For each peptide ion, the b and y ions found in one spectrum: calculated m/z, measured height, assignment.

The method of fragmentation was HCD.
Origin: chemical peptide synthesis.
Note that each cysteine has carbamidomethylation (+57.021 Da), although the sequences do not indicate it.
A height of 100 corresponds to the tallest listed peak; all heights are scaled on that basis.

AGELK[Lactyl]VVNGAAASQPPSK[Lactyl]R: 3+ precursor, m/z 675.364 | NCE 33
1) 129.066:2 b2
2) 175.119:11 y1
3) 258.108:7 b3
4) 280.164:3 y4++
5) 286.158:1 b5++
6) 328.690:23 y5++
7) 371.193:3 b4
8) 375.235:1 y2
9) 442.248:1 b8++
10) 462.267:2 y3
11) 470.759:8 b9++
12) 471.754:1 y8++
13) 506.277:5 b10++
14) 541.796:1 b11++
15) 559.320:19 y4
16) 571.302:9 y11++
17) 571.309:9 b5
18) 656.373:100 y5
19) 670.377:7 b6
20) 769.445:5 b7
21) 784.431:7 y6
22) 825.428:1 b17++
23) 871.463:14 y7
24) 883.488:1 b8
25) 925.486:1 b18++
26) 940.510:8 b9
27) 942.500:7 y8
28) 1011.547:7 b10
29) 1013.537:6 y9
30) 1082.584:4 b11
31) 1084.575:1 y10
32) 1141.596:1 y11
33) 1153.621:1 b12

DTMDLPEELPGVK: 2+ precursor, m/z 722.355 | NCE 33
1) 147.113:54 y1
2) 217.082:53 b2
3) 303.203:5 y3
4) 348.122:12 b3
5) 400.255:77 y4
6) 434.742:6 y8++
7) 463.149:31 b4
8) 513.340:11 y5
9) 771.425:10 y7
10) 868.477:100 y8
11) 981.562:7 y9
12) 1096.589:12 y10
13) 1227.629:4 y11

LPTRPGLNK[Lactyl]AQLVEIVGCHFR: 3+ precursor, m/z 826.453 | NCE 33
1) 175.119:44 y1
2) 211.144:14 b2
3) 322.187:10 y2
4) 459.246:12 y3
5) 468.293:27 b4
6) 525.309:52 b9++
7) 560.827:36 b10++
8) 622.367:7 b6
9) 624.857:100 b11++
10) 676.298:13 y5
11) 681.399:35 b12++
12) 735.451:8 b7
13) 795.454:32 b14++
14) 849.494:19 b8
15) 1049.610:10 b9
16) 1120.647:39 b10
17) 1248.706:33 b11
18) 1361.790:15 b12

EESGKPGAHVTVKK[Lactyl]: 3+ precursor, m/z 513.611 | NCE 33
1) 110.071:34 y1++
2) 219.134:30 y1
3) 259.092:15 b2
4) 274.176:7 y4++
5) 347.229:45 y2
6) 392.240:16 y6++
7) 427.758:2 y7++
8) 446.297:13 y3
9) 447.209:3 b9++
10) 456.269:5 y8++
11) 496.743:22 b10++
12) 504.795:100 y9++
13) 547.345:58 y4
14) 568.843:5 y10++
15) 596.801:4 b12++
16) 597.354:9 y11++
17) 640.870:40 y12++
18) 646.413:39 y5
19) 705.391:4 y13++
20) 756.352:3 b8
21) 783.472:9 y6
22) 854.509:2 y7
23) 893.411:2 b9
24) 911.531:5 y8
25) 992.480:10 b10
26) 1008.584:37 y9
27) 1192.596:2 b12

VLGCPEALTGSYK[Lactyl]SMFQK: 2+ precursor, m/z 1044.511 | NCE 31
1) 147.113:24 y1
2) 213.160:100 b2
3) 270.181:47 b3
4) 275.171:18 y2
5) 422.240:40 y3
6) 553.280:12 y4
7) 640.312:49 y5
8) 724.858:2 b13++
9) 768.374:4 b14++
10) 829.908:15 y14++
11) 833.894:10 b15++
12) 840.428:25 y6
13) 994.976:2 y17++
14) 998.498:11 b10
15) 1003.492:16 y7
16) 1090.524:22 y8
17) 1147.545:42 y9
18) 1248.593:39 y10
19) 1361.677:10 y11
20) 1432.714:22 y12
21) 1535.741:3 b14
22) 1561.757:1 y13
23) 1658.809:14 y14
24) 1875.862:1 y16
25) 1988.946:3 y17

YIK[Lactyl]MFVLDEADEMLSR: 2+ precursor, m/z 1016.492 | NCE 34
1) 175.119:32 y1
2) 262.151:7 y2
3) 277.155:15 b2
4) 375.235:11 y3
5) 477.271:90 b3
6) 506.276:20 y4
7) 606.305:2 b9++
8) 608.311:10 b4
9) 635.318:60 y5
10) 750.345:8 y6
11) 755.380:3 b5
12) 821.382:22 y7
13) 854.448:5 b6
14) 950.425:61 y8
15) 1065.452:63 y9
16) 1178.536:100 y10
17) 1277.604:69 y11
18) 1424.673:80 y12
19) 1555.713:49 y13
20) 1755.829:11 y14